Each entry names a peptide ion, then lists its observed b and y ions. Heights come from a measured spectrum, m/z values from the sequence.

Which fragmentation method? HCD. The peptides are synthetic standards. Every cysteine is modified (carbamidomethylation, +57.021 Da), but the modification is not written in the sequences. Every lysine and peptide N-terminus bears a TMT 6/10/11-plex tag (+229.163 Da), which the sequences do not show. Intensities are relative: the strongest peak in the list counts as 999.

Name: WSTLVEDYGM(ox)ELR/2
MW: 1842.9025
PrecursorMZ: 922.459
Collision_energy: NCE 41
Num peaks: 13
175.119 948 y(1)
288.203 999 y(2)
416.250 626 b(1)
417.246 237 y(3)
503.282 491 b(2)
604.329 762 b(3)
717.413 863 b(4)
784.366 51 y(6)
816.482 525 b(5)
945.524 237 b(6)
1060.551 660 b(7)
1223.615 51 b(8)
1280.636 102 b(9)

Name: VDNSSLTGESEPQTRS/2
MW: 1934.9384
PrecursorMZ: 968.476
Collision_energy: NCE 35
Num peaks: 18
329.239 470 b(1)
363.199 60 y(3)
444.266 999 b(2)
558.308 150 b(3)
588.310 899 y(5)
645.341 120 b(4)
717.353 90 y(6)
732.373 220 b(5)
804.385 180 y(7)
845.457 200 b(6)
946.504 160 b(7)
990.449 110 y(9)
1091.496 90 y(10)
1132.568 60 b(9)
1204.580 80 y(11)
1348.643 120 b(11)
1492.687 70 y(14)
1607.714 50 y(15)

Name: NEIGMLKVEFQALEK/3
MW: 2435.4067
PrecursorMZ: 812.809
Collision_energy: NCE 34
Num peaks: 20
344.213 166 b(1)
376.276 666 y(1)
473.256 500 b(2)
505.318 333 y(2)
586.340 333 b(3)
618.402 333 y(3)
622.875 500 b(7)++
672.410 500 b(8)++
689.440 333 y(4)
736.931 999 b(9)++
775.471 166 y(9)++
810.465 333 b(10)++
817.498 333 y(5)
874.495 500 b(11)++
910.013 333 b(12)++
926.044 333 y(12)++
964.567 166 y(6)
966.555 166 b(13)++
982.586 166 y(13)++
1031.076 166 b(14)++

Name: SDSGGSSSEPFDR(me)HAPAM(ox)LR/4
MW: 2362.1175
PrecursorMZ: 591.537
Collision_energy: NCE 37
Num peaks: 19
175.119 120 y(1)
302.168 130 y(5)++
432.229 190 b(2)
447.568 130 y(11)+++
491.274 130 y(8)++
519.261 160 b(3)
576.283 280 b(4)
603.328 220 y(5)
622.322 80 y(10)++
633.304 569 b(5)
670.848 999 y(11)++
674.365 40 y(6)
720.336 280 b(6)
735.370 110 y(12)++
778.886 190 y(13)++
807.368 140 b(7)
822.402 90 y(14)++
894.400 90 b(8)
1023.443 50 b(9)